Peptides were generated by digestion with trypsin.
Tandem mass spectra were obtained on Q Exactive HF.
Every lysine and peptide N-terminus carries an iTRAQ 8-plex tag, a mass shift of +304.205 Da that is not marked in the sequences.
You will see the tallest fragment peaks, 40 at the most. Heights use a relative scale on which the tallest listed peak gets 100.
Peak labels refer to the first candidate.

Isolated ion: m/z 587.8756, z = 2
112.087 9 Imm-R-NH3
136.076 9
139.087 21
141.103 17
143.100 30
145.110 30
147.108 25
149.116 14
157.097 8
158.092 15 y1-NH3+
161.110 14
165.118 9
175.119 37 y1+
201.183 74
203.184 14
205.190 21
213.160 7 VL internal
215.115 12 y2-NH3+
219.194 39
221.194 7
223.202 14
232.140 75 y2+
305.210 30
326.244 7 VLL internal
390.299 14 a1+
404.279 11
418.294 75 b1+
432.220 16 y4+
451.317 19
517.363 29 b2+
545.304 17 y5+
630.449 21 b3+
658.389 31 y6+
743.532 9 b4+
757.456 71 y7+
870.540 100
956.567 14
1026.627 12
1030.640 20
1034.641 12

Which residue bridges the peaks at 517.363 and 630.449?
Between the peaks lies a gap of 113.086, matching leucine or isoleucine (L/I), for which the residue mass is 113.084.

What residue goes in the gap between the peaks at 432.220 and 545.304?
The spacing of 113.084 matches leucine or isoleucine (L/I), whose residue mass is 113.084.

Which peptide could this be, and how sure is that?
IVLLAEGR
Conf.: 98%

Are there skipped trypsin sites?
No.

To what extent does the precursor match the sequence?
With a calculated m/z of 587.8767, the error comes to -1.8 ppm.